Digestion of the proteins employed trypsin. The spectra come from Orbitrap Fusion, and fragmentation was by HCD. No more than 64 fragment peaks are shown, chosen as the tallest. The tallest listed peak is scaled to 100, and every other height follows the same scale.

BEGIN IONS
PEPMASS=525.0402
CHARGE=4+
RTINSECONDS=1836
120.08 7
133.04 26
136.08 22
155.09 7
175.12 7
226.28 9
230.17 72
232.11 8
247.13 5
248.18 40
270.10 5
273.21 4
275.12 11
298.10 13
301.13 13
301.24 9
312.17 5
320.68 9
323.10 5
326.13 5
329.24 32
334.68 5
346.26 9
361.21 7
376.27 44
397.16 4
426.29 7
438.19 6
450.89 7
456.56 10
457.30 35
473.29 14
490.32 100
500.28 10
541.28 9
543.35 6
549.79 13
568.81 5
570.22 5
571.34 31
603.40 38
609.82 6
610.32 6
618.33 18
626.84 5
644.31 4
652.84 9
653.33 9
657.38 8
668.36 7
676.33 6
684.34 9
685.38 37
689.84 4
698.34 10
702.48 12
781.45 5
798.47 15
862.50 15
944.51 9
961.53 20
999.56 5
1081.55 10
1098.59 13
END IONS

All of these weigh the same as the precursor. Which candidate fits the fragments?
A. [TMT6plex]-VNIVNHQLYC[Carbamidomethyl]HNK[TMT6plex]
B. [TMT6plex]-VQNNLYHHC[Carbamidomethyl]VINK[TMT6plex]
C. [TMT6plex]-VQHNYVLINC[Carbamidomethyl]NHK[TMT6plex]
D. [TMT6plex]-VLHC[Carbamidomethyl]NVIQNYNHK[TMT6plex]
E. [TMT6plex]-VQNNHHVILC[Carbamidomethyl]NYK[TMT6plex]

Pick B, [TMT6plex]-VQNNLYHHC[Carbamidomethyl]VINK[TMT6plex].

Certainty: confident
Peak annotations: 133.04 = immonium C(cam), 136.08 = immonium Y, 230.17 = cleaved tag, 247.13 = HH-CO internal, 270.10 = HC[Carbamidomethyl]-CO internal, 275.12 = HH internal, 298.10 = HC[Carbamidomethyl] internal, 301.13 = YH internal, 301.24 = a1+, 329.24 = b1+, 376.27 = y1+, 397.16 = HC[Carbamidomethyl]V internal, 438.19 = YHH internal, 457.30 = b2+, 473.29 = y2-NH3+, 490.32 = y2+, 500.28 = y6++, 541.28 = b7-NH3++, 543.35 = a3+, 549.79 = b7++, 568.81 = y7++, 571.34 = b3+, 603.40 = y3+, 609.82 = b8-NH3++, 610.32 = b8-NH3++ 13C, 618.33 = b8++, 668.36 = b4-NH3+, 685.38 = b4+, 698.34 = b9++, 781.45 = b5-NH3+, 798.47 = b5+, 862.50 = y5+, 944.51 = b6-NH3+, 961.53 = b6+, 999.56 = y6+, 1081.55 = b7-NH3+, 1098.59 = b7+